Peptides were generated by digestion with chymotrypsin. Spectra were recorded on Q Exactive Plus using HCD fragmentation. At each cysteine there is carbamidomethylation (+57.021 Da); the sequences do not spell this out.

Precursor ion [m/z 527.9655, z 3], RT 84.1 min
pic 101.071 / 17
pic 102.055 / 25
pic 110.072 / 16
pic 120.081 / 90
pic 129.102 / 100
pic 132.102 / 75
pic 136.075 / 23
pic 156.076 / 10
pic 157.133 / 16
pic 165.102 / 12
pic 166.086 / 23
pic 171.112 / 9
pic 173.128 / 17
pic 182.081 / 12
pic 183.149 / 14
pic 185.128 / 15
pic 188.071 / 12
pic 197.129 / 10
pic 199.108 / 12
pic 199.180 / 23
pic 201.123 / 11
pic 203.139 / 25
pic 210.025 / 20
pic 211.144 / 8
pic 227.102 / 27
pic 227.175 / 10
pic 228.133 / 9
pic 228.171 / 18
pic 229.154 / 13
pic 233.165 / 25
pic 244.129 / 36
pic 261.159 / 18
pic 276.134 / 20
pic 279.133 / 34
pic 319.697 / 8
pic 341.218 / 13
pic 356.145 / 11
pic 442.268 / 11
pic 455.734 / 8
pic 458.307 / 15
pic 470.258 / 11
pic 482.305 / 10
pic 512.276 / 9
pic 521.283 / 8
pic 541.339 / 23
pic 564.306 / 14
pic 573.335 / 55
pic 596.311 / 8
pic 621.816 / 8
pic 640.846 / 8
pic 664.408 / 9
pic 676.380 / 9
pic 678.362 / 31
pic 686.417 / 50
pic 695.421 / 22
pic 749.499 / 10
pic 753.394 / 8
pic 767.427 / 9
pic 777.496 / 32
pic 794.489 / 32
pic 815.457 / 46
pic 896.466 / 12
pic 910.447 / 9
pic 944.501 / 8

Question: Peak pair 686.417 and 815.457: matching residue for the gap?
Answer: Gap 129.040: glutamate (E), residue mass 129.043.

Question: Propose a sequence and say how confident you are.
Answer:
1. VKALEPEELDRVAL 0.99

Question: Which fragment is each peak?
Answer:
102.055,immonium E
132.102,y_1
185.128,y_2-H2O
203.139,y_2
211.144,b_2-NH3
228.171,b_2
319.697,b_6^2+
356.145,internal-EPE
442.268,internal-KALE
458.307,y_4
512.276,y_9-H2O^2+
521.283,y_9^2+
541.339,b_5
573.335,y_5
640.846,b_11^2+
686.417,y_6
767.427,b_7
815.457,y_7
896.466,b_8
944.501,y_8

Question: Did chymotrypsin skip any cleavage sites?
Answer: The enzyme failed to cut after L4 and L9, giving a count of 2.

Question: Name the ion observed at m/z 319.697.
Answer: Ion b_6^2+ is the peak at m/z 319.697: the first 6 residues (VKALEP), charge 2+.

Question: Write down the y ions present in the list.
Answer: y1, y2, y4, y5, y6, y7, y8 and y9.

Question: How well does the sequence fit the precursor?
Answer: We calculate m/z 527.9664, so the error is -1.7 ppm.